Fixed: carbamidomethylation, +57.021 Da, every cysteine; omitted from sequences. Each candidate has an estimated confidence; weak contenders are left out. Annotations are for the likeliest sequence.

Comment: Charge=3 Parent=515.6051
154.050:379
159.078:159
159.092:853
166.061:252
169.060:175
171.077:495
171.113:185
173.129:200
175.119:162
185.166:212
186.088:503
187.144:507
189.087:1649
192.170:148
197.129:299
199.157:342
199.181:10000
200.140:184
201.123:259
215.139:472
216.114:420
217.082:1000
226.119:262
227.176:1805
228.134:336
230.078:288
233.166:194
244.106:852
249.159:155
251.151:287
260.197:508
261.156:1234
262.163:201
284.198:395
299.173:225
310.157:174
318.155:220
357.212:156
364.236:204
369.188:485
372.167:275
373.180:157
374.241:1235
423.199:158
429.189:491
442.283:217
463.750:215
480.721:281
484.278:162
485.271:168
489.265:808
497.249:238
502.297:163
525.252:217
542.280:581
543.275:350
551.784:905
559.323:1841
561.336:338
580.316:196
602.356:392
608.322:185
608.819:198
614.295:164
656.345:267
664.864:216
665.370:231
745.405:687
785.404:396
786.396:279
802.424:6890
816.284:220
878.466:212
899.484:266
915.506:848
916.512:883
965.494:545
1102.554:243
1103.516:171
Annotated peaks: 260.197 = y2+ +IK; 374.241 = y3+ +N; 489.265 = y4+ +N[Deamidated]; 602.356 = y5+ +I; 878.466 = y7+ +EF; 965.494 = y8+ +S; 1102.554 = y9+ +H; 551.784 = y9++; 608.322 = y10++ +L; 664.864 = y11++ +L; 217.082 = b2+ +SE; 580.316 = b5+ +LLH; 357.212 = y3-NH3+; 656.345 = y11-NH3++; 189.087 = a2+; 608.819 = y10++ 13C; 665.370 = y11++ 13C
Sequence: SELLHSEFIN[Deamidated]NIK, firm
Chemical formula: C69H109N17O23
Cleavages seen: 9 of 12
Observed mass: 1543.793 Da

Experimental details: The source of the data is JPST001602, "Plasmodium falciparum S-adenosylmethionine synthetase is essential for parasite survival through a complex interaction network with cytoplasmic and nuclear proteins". Recorded for this sample: organism: Plasmodium falciparum; strain: NF54; extract: streptavidin pull-down of biotinylated proteins; method: nanoLC-MS/MS Orbitrap Exploris 480 DDA positive mode. Digest: trypsin. Fragmentation method: HCD.